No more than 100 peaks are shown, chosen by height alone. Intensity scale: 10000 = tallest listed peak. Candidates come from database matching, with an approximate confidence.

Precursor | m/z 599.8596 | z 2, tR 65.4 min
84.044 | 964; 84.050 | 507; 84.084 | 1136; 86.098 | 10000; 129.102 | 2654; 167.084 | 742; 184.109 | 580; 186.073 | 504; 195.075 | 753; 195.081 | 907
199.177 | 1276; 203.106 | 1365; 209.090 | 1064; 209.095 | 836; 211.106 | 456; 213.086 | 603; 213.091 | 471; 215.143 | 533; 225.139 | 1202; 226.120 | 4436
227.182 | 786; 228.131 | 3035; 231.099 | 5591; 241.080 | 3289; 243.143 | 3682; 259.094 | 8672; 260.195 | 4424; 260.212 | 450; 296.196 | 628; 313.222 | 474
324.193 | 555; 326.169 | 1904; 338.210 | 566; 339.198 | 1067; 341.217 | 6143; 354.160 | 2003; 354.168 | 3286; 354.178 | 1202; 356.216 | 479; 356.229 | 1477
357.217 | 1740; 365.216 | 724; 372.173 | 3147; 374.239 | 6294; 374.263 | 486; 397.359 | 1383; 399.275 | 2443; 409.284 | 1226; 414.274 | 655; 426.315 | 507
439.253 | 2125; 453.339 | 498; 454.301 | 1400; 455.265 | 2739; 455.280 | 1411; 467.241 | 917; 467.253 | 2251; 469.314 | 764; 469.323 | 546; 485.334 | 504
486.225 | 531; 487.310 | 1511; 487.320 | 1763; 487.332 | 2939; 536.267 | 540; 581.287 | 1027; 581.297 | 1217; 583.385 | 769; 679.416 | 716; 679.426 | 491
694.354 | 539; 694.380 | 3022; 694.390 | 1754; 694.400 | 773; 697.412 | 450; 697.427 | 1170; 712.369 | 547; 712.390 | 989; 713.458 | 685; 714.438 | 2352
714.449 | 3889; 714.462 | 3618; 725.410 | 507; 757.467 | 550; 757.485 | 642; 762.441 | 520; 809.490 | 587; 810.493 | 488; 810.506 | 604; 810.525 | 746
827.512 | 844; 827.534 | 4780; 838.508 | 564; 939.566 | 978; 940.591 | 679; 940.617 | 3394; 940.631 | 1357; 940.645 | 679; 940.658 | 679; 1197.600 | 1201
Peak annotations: 84.044 immonium E-18, 86.098 immonium L/I, 231.099 a2, 241.080 b2-18, 243.143 int. NK, 259.094 b2, 260.195 y2, 341.217 int. LLN, 354.168 b3-18, 356.216 int. ELL, 356.229 y3-18, 357.217 y3-17, 372.173 b3, 374.239 y3, 414.274 y7^2, 454.301 int. LLNL, 467.253 b4-18, 469.314 y4-18, 487.320 y4, 581.297 b5-18, 583.385 y5-17, 694.380 b6-18, 697.427 y6-17, 712.390 b6, 714.449 y6, 810.506 y7-17, 827.534 y7, 940.617 y8
Call: EELLNLINKL, 0.99
Modified residues: none; Formula: C54H95N13O17; Calculated monoisotopic mass: 1197.6969 Da; Precursor error: +6.5 ppm; Bonds covered: 6 of 9; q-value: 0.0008; Protein: Bifunctional methylenetetrahydrofolate dehydrogenase/cyclohydrolase, mitochondrial (MTHFD2, P13995); Protein positions: 111-120; Organism: Homo sapiens; Stretches of unproven order: N5-L6, K9-L10

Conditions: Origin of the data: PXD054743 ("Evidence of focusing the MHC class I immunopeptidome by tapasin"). The material is from Homo sapiens. Sample details: strain: LCL 721.220; material: B-lymphoblast cell line; genotype: HLA-B*44:05 with tapasin; extract: MHC class I immunoaffinity purified peptides, acid eluted; fraction: 4. The experiment did not involve protease digestion of the sample. Spectrometer: TripleTOF 5600.